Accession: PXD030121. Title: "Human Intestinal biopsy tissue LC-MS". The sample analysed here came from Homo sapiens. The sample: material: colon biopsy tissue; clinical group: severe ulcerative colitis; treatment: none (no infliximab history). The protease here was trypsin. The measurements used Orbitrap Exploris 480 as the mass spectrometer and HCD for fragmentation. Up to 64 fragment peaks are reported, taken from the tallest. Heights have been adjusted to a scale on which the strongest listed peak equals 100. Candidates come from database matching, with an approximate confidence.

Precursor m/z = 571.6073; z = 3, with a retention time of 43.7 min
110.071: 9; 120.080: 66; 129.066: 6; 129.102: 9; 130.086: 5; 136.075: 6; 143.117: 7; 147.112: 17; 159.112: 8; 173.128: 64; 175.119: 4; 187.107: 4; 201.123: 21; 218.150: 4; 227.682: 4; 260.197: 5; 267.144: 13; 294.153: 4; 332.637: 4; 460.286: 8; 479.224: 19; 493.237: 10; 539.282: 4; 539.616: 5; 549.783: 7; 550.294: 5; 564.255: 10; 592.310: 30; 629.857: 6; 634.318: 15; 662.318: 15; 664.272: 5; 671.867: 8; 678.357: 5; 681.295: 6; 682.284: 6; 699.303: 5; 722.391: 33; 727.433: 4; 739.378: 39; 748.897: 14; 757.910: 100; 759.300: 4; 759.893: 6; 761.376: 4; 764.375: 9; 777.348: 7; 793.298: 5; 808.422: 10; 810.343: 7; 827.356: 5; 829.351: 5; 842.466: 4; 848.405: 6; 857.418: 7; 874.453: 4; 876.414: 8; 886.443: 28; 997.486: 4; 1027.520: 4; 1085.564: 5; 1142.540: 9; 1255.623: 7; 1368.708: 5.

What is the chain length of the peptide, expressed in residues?
16 amino acid residues.

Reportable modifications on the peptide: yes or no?
Yes - carbamidomethylation on C13.

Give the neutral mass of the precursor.
1711.800 Da, the result of (m/z minus 1.00728) times 3.

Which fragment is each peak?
{"120.08": "Imm-F", "739.38": "y6", "592.31": "y5", "886.44": "y7", "201.12": "y2-NH3", "479.22": "y4", "147.11": "y1", "129.10": "y1-H2O", "810.34": "b9-NH3", "129.07": "b2", "681.30": "b8-H2O", "682.28": "b8-NH3", "130.09": "y1-NH3", "827.36": "b9", "699.30": "b8", "997.49": "y8-NH3", "218.15": "y2"}

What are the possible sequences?
- AGPNTNGSQFFIC[Carbamidomethyl]TAK: secure